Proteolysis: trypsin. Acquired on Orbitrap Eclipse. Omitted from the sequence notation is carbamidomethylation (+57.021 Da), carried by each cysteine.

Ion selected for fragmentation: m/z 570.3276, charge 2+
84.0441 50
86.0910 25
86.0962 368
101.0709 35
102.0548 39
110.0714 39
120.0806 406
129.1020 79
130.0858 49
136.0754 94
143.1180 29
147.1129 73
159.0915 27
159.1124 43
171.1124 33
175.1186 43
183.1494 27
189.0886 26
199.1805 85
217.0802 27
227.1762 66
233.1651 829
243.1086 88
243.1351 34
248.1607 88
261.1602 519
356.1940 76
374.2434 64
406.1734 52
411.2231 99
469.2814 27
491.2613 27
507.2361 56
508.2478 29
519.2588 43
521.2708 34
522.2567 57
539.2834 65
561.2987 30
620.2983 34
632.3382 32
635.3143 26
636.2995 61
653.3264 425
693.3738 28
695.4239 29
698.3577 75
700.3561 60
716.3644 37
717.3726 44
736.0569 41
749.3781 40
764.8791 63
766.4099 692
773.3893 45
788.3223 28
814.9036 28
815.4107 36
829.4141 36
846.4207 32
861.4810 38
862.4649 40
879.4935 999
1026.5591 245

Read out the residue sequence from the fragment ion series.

A neutral mass of 1138.641 Da follows from the precursor at m/z 570.3276 with charge 2+.

From the C-terminus, the y series, with water plus one proton (19.018) as its origin:
y1 147.1129: +128.0951 = K
y2 248.1607: +101.0478 = T
y3 411.2231: +163.0624 = Y
y4 539.2834: +128.0603 = Q
y5 653.3264: +114.0430 = N
y6 766.4099: +113.0835 = L/I
y7 879.4935: +113.0836 = L/I
y8 1026.5591: +147.0656 = F
Mass difference, last y ion to MH+: 113.09 = L/I

Reading the b ions from the N-terminus, with a proton (1.007) as the start:
b2 261.1602: +260.1529 = possibly F + L/I
b3 374.2434: +113.0832 = L/I

Sequence matched: LFIINQYTK (theoretical mass 1138.639 Da). Telling L from I takes more than these masses.

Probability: 0.99
Peak identities: {"84.0441": "Imm-Q-17", "86.0962": "Imm-L/I", "101.0709": "Imm-Q", "120.0806": "Imm-F", "129.1020": "y1-18", "130.0858": "y1-17", "136.0754": "Imm-Y", "147.1129": "y1", "199.1805": "int II-28", "227.1762": "int II", "233.1651": "a2", "243.1086": "int NQ", "248.1607": "y2", "261.1602": "b2", "356.1940": "int INQ", "374.2434": "b3", "406.1734": "int NQY", "411.2231": "y3", "519.2588": "int INQY", "521.2708": "y4-18", "522.2567": "y4-17", "539.2834": "y4", "635.3143": "y5-18", "636.2995": "y5-17", "653.3264": "y5", "749.3781": "y6-17", "766.4099": "y6", "861.4810": "y7-18", "862.4649": "y7-17", "879.4935": "y7", "1026.5591": "y8"}